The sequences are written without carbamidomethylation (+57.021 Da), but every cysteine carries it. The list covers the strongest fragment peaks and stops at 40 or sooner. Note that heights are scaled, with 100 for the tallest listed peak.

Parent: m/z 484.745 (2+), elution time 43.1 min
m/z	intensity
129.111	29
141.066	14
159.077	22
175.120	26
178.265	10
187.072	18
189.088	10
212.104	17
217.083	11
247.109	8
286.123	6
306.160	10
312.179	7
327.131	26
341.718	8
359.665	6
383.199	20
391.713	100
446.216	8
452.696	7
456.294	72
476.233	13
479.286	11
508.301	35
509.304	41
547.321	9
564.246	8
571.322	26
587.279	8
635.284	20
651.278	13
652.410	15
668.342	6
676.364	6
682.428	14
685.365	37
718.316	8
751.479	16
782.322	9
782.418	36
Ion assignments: y1 at 175.120, y4 at 456.294, y5 at 571.322, y6 at 685.365, y7 at 782.418, y7²⁺ at 391.713, b2 at 187.072, y6-NH3 at 668.342, y7-NH3²⁺ at 383.199, a2 at 159.077, parent-NH3²⁺ at 476.233, int PN at 212.104, int DPN at 327.131
Suggested sequence: ADPNDPIAR
Conf.: 0.99
Protein: L-lysine 2,3-aminomutase protein (kamA, Q2K300) | Species: Rhizobium etli | Stretches of unproven order: A1-D2, P6-A8

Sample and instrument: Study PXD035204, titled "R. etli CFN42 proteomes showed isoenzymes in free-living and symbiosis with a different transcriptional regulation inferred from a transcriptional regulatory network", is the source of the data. The sample material stems from Rhizobium etli CFN 42. Sample details: strain: CFN42; material: free-living cells; setting: free-living culture; time: 6 h growth; medium: minimal medium with ammonium chloride and succinate. Enzyme used for proteolysis: trypsin. Mass spectrometer LTQ, fragmentation HCD.